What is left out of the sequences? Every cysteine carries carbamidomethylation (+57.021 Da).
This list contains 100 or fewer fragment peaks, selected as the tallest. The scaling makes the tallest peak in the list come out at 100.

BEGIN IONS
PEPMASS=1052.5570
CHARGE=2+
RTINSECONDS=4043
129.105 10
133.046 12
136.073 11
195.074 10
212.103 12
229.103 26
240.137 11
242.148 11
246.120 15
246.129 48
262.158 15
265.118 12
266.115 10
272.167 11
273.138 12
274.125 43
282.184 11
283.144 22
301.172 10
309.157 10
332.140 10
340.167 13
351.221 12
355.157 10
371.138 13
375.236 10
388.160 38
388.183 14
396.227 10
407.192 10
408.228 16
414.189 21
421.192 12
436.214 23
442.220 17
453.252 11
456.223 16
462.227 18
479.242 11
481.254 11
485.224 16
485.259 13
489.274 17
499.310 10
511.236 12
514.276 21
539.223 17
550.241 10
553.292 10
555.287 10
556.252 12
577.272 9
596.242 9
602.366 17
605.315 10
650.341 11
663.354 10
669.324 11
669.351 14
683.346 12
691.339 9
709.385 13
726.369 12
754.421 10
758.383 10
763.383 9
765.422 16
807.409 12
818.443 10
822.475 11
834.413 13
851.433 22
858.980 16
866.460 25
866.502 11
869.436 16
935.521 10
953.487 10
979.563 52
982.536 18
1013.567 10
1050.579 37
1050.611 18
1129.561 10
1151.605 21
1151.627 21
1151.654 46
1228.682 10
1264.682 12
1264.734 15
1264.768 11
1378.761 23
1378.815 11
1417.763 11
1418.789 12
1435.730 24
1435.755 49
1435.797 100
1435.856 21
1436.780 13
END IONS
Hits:
- CLNPALGNLTALTYLNLSR (0.99)
Mods: only the fixed ones
Formula: C92H154N26O28S
Precursor mass error: -7.2 ppm
Intensity explained: 41%
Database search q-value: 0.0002
Precursor neutral mass: 2103.099 Da
Stretches of unproven order: C1-L2, L17-R19
Assignments:
y13+: 1435.80
y8+: 979.56
a2+: 246.13
y10+: 1151.65
b2+: 274.13
b3+: 388.16
y9+: 1050.58
y7+: 866.46
y12+: 1378.76
y5+: 602.37
b5-NH3+: 539.22
y4+: 489.27
b4+: 485.22
y6+: 765.42
y16++: 858.98
y11+: 1264.73
b6+: 669.35
b3-NH3+: 371.14
y13-H2O++: 709.39
b7+: 726.37
y13-NH3+: 1418.79
b5+: 556.25
y13-H2O+: 1417.76
imm Y: 136.07
int(ALG): 242.15
int(PAL): 282.18
b9+: 953.49
y3+: 375.24
int(LNPA): 396.23

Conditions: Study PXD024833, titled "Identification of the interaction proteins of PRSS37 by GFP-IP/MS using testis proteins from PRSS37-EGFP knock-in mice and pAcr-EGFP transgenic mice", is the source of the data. Taxonomy: Mus musculus. Experimental condition: material: testis; genotype: PRSS37-EGFP knock-in heterozygous; extract: anti-GFP immunoprecipitation. The peptides result from digestion with trypsin. These spectra were measured on TripleTOF 5600.